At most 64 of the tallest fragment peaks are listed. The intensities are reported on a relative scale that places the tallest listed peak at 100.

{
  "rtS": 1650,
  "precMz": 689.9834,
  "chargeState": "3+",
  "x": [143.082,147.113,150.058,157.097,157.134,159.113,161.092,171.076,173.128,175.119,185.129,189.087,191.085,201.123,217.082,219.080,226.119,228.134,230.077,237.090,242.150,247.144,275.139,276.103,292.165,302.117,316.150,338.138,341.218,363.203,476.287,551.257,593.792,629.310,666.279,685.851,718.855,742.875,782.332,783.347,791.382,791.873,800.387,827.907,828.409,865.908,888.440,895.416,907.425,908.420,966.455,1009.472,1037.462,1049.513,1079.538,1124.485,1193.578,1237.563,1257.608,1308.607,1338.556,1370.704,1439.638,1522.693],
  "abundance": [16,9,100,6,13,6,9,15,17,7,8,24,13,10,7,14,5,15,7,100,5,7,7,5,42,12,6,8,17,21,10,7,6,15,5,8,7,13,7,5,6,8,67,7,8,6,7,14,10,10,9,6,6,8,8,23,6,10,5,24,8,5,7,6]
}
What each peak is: {"150.058": "y1", "237.090": "y2", "338.138": "y3", "292.165": "b2", "363.203": "b3", "476.287": "b4", "1049.513": "b9", "593.792": "b10^2", "1257.608": "b11", "629.310": "b11^2", "1370.704": "b12", "685.851": "b12^2", "742.875": "b13^2", "800.387": "b14^2", "865.908": "b15^2", "219.080": "y2-H2O", "275.139": "b2-NH3", "791.382": "b14-H2O^2", "791.873": "b14-NH3^2", "907.425": "b16-H2O^2", "157.134": "int(AI-CO)", "161.092": "int(TS-CO)", "171.076": "int(TS-H2O)", "173.128": "int(IS-CO)", "185.129": "int(AI)", "189.087": "int(TS)", "201.123": "int(IS)", "217.082": "int(SE)", "228.134": "int(LN)", "230.077": "int(ND)"}
Best hit: YKAISEELDHALNDMTSM (near certain)
PTMs: none
Elemental formula: C87H138N22O32S2
Theoretical neutral mass: 2066.9289 Da
Mass error: -0.3 ppm
Protein: Isoform 10 of Tropomyosin alpha-1 chain (TPM1, P09493-10)
Residues: 267-284
Taxon: Homo sapiens
Neutral mass: 2066.928 Da
Residues the ladder does not order: Y1-K2, S5-D9

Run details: Taxon: Homo sapiens. The study tests whether BBOX1, a carnitine-synthesis hydroxylase that is underexpressed in clear cell renal cell carcinoma, acts as a tumor suppressor. HA-tag immunoprecipitation followed by mass spectrometry was run on xenograft tumors grown from ccRCC cells with or without BBOX1 expression, to find BBOX1 binding partners. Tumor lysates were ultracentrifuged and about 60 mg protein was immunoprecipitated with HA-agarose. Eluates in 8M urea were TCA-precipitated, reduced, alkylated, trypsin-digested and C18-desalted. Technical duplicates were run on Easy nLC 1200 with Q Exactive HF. Cleavage enzyme: trypsin. Fragmentation was carried out by HCD, with Q Exactive HF as the instrument.